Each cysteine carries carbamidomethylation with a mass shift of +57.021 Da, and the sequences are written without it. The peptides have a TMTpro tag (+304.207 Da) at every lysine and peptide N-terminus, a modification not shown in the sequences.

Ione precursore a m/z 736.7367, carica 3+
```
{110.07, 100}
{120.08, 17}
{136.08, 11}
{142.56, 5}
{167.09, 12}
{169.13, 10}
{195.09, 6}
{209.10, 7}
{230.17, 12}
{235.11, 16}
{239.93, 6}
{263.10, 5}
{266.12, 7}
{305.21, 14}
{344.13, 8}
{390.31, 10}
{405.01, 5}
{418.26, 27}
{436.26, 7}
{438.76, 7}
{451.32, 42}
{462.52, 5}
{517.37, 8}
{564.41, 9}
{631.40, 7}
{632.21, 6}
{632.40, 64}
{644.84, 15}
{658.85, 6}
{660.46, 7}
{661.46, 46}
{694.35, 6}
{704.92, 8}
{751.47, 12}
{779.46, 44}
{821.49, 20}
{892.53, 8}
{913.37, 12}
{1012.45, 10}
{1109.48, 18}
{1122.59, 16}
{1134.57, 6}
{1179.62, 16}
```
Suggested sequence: LVDFPMDGHACPLK [99%]
Chemical formula: C87[13C]14H160N20[15N]4O26S2
Monoisotopic mass: 2207.1728 Da
Precursor mass error: +7.0 ppm
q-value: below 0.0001
Source protein: Gamma-aminobutyric acid receptor subunit alpha-4 (Gabra4, Q9D6F4)
Fragment matches: immonium H = 110.07, immonium F = 120.08, int GH-CO = 167.09, int GH = 195.09, int HA = 209.10, int DF-CO = 235.11, int DF = 263.10, cleaved tag = 305.21, int PMD = 344.13, a1 = 390.31, y1 = 451.32, b2 = 517.37, y2 = 564.41, b3 = 632.40, b9²⁺ = 658.85, y3 = 661.46, b10²⁺ = 694.35, a4 = 751.47, b4 = 779.46, y4 = 821.49, y5 = 892.53, b7 = 1122.59, b8 = 1179.62

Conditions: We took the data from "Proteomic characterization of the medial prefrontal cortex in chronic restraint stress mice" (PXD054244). Source species: Mus musculus. Sample details: material: medial prefrontal cortex. Enzyme used for proteolysis: trypsin. Spectrometer: Orbitrap Fusion Lumos.